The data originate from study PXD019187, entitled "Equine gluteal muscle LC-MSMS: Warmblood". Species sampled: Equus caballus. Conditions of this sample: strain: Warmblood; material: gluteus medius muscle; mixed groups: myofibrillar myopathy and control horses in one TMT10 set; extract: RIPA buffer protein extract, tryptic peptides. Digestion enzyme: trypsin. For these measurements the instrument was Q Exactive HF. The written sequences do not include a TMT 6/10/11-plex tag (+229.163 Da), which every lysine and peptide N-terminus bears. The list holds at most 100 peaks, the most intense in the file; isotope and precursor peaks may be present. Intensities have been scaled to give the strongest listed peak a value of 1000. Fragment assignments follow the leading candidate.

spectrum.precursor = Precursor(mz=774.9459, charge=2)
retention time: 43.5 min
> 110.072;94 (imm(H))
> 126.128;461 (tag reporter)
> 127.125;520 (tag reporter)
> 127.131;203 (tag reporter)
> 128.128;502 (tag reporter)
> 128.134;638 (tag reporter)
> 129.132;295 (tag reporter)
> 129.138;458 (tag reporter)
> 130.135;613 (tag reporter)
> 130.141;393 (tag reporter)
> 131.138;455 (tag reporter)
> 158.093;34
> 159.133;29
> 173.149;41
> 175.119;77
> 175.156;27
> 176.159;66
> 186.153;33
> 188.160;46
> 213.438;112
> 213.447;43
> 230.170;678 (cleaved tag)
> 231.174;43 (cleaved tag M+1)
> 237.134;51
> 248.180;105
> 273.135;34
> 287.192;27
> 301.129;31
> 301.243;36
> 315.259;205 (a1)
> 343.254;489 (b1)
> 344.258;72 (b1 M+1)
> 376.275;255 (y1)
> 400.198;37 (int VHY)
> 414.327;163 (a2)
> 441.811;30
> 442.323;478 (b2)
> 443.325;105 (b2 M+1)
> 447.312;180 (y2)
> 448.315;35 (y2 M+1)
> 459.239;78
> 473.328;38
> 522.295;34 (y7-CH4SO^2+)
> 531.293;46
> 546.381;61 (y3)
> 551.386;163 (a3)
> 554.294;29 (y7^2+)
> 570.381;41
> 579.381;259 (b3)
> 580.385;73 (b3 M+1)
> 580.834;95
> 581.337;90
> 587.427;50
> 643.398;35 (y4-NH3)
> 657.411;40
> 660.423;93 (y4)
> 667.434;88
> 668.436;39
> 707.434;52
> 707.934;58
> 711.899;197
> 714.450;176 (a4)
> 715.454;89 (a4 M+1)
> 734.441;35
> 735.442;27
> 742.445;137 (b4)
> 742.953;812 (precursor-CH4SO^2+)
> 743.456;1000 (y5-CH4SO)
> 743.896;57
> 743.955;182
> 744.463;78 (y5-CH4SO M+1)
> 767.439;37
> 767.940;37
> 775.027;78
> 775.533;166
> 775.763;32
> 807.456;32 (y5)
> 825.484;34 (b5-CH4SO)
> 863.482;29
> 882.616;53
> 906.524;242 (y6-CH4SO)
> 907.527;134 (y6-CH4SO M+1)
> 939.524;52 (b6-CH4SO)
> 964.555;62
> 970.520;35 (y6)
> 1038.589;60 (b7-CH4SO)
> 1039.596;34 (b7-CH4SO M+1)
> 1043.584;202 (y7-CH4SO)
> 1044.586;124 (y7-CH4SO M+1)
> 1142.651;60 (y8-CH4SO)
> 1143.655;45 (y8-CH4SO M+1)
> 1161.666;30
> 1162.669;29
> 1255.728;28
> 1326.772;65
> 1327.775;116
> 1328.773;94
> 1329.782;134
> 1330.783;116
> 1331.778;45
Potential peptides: {"LVHYM(+15.99)NVAK": 0.99}
PTMs: oxidation on M5
Formula: C65[13C]8H119N15[15N]2O17S
Calculated monoisotopic mass: 1547.8900 Da
Share of listed intensity explained: 78%
Observed mass: 1547.877 Da